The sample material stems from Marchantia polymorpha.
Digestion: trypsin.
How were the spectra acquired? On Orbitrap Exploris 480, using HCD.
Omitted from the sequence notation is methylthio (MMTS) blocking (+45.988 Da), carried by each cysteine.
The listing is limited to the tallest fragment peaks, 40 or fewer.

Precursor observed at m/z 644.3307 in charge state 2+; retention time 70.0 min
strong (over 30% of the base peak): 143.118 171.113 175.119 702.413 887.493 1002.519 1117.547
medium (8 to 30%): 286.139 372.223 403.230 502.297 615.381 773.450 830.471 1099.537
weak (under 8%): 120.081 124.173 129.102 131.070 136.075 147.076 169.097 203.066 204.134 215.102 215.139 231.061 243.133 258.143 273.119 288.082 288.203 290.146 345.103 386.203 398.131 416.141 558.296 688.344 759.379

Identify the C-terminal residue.
R (arginine).

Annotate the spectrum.
a2 143.118, y11 1117.547, y9 887.493, y6 702.413, y10 1002.519, b2 171.113, y1 175.119, y8 830.471, b3 286.139, y4 502.297, y7 773.450, y3 403.230, y5 615.381, y11-H2O 1099.537, y2 290.146, DD internal 231.061, VD internal 215.102, DD-CO internal 203.066, DDGG internal 345.103, y3-NH3 386.203, DDG internal 288.082, a3 258.143, y2-NH3 273.119

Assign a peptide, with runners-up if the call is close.
AVDDGGASLVLDR [0.99]

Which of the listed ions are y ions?
y1, y2, y3, y4, y5, y6, y7, y8, y9, y10 and y11.